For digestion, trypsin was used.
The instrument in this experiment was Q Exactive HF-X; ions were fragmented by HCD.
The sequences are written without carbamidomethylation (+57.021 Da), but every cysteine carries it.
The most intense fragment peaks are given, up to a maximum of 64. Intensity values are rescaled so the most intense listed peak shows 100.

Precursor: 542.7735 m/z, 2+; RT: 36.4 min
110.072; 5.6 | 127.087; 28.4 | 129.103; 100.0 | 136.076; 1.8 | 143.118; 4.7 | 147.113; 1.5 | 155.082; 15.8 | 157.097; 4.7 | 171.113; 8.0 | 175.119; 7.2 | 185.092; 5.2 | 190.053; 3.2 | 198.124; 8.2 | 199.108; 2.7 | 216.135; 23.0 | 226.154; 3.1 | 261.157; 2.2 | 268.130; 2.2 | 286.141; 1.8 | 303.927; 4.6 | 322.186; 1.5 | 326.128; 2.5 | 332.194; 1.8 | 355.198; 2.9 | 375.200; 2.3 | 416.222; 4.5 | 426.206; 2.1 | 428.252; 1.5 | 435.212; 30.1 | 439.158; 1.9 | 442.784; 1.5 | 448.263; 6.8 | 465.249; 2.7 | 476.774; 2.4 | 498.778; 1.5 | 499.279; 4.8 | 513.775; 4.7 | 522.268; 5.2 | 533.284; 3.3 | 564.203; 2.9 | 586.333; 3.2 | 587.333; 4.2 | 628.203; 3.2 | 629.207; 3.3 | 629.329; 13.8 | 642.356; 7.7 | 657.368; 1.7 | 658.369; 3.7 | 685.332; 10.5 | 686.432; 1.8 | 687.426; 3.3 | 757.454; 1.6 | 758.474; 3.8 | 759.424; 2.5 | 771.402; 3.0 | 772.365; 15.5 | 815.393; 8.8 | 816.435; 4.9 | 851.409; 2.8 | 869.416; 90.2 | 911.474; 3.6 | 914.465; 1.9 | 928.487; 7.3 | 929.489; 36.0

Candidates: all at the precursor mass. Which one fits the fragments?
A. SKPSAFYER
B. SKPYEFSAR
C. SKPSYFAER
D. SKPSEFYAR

Pick C, SKPSYFAER.

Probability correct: 0.99
Annotation: 175.119 -> y1 +R, 375.200 -> y3 +AE, 522.268 -> y4 +F, 685.332 -> y5 +Y, 772.365 -> y6 +S, 869.416 -> y7 +P, 435.212 -> y7++, 216.135 -> b2 +SK, 851.409 -> y7-H2O, 426.206 -> y7-H2O++, 198.124 -> b2-H2O, 199.108 -> b2-NH3, 136.076 -> immonium Y
Probably co-isolated: MGHAGAIIAGGK (2+, m/z 541.79): 147.113 -> y1, 261.157 -> y3, 326.128 -> b3, 332.194 -> y4, 757.454 -> y9